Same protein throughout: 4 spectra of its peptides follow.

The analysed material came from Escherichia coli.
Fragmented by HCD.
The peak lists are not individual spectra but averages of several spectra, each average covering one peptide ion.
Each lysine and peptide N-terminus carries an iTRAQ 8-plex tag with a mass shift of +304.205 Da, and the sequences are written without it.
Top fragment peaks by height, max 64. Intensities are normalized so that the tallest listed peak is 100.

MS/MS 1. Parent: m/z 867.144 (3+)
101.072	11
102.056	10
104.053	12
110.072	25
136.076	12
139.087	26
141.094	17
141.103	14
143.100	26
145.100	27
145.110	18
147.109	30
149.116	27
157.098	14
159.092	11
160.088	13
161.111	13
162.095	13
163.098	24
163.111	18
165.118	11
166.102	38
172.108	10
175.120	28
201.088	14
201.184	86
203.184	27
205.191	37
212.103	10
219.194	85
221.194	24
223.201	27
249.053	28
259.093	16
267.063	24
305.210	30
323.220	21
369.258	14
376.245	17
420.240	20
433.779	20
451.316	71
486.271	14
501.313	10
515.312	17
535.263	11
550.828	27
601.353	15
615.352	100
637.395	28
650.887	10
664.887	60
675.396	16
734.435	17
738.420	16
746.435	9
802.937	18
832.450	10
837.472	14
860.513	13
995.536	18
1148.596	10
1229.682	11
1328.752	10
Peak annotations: 451.316: y1 +K; 637.395: y2 +W; 837.472: y4 +AE; 995.536: y6 +GT; 369.258: b1++ +K; 433.779: b2++ +E; 515.312: b3++ +Y; 550.828: b4++ +A; 1229.682: b5 +E; 615.352: b5++; 1328.752: b6 +V; 664.887: b6++; 738.420: b7++ +F; 802.937: b8++ +E; 102.056: imm. E; 136.076: imm. Y; 159.092: imm. W; 305.210: cleaved tag
Match: KEYAEVFEGTAEWK
Est. probability: 99%

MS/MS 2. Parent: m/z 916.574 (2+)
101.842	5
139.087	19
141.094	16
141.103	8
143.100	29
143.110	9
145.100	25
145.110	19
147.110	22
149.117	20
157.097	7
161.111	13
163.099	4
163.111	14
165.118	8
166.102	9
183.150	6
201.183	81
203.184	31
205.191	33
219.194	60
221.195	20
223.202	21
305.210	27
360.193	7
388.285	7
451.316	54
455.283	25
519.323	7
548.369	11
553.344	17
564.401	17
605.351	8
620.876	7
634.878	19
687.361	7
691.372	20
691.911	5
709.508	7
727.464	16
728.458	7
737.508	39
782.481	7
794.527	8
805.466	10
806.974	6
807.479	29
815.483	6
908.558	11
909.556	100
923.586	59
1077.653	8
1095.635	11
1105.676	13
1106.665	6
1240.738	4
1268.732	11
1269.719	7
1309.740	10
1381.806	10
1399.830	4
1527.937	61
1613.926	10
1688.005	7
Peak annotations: 451.316: y1 +K; 564.401: y2 +L; 727.464: y3 +Y; 923.586: y5 +PV; 1095.635: y7 +GD; 737.508: b1 +K; 794.527: b2 +G; 909.556: b3 +D; 1105.676: b5 +PV; 553.344: b5++; 1268.732: b6 +Y; 634.878: b6++; 1381.806: b7 +L; 709.508: a1; 1240.738: a6; 360.193: internal PVY; 305.210: cleaved tag; 728.458: y3 isotope; 1106.665: b5 isotope; 1269.719: b6 isotope
Match: KGDPVYLK
Est. probability: 99%

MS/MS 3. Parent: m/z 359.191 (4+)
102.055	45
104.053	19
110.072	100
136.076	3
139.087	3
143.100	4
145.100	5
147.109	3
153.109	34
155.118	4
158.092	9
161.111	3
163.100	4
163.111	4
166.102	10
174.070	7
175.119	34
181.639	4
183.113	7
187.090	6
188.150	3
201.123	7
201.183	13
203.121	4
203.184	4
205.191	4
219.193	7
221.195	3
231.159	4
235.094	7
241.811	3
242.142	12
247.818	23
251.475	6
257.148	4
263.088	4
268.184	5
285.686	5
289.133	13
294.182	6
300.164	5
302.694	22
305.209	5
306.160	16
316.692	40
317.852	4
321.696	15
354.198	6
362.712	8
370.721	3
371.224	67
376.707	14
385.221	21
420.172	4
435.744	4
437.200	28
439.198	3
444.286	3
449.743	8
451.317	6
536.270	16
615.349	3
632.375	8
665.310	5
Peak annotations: 175.119: y1 +R; 306.160: y2 +M; 437.200: y3 +M; 536.270: y4 +V; 665.310: y5 +E; 231.159: b1++ +R; 632.375: b3 +GN; 316.692: b3++; 385.221: b4++ +H; 257.148: b4+++; 449.743: b5++ +E; 300.164: b5+++; 158.092: y1-NH3; 289.133: y2-NH3; 420.172: y3-NH3; 615.349: b3-NH3; 376.707: b4-NH3++; 235.094: internal MM-CO; 263.088: internal MM; 102.055: imm. E; 104.053: imm. M; 110.072: imm. H; 305.209: cleaved tag
Match: RGNHEVMMR
Est. probability: 99%

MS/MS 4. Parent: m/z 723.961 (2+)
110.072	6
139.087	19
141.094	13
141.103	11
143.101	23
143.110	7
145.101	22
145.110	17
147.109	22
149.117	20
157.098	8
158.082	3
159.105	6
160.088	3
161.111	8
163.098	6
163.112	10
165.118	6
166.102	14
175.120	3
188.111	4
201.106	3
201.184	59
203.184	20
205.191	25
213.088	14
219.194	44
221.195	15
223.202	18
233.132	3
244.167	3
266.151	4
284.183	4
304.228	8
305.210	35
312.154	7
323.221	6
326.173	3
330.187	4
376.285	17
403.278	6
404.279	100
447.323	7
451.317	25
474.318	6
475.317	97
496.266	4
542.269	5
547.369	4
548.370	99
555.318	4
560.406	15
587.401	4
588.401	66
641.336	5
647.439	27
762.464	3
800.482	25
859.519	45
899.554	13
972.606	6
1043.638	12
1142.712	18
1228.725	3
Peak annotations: 451.317: y1 +K; 548.370: y2 +P; 647.439: y3 +V; 762.464: y4 +D; 859.519: y5 +P; 972.606: y6 +L; 1043.638: y7 +A; 404.279: b1 +V; 475.317: b2 +A; 588.401: b3 +L; 800.482: b5 +PD; 899.554: b6 +V; 376.285: a1; 447.323: a2; 560.406: a3; 213.088: internal PD; 312.154: internal PDV; 326.173: internal LPD; 305.210: cleaved tag
Match: VALPDVPK
Est. probability: 99%

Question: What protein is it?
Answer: Aconitate hydratase A (acnA, P25516).

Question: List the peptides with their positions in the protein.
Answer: VALPDVPK (384-391), KGDPVYLK (578-585), KEYAEVFEGTAEWK (608-621), RGNHEVMMR (710-718).

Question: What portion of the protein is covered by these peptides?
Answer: 4%, that is 39 of 891 residues.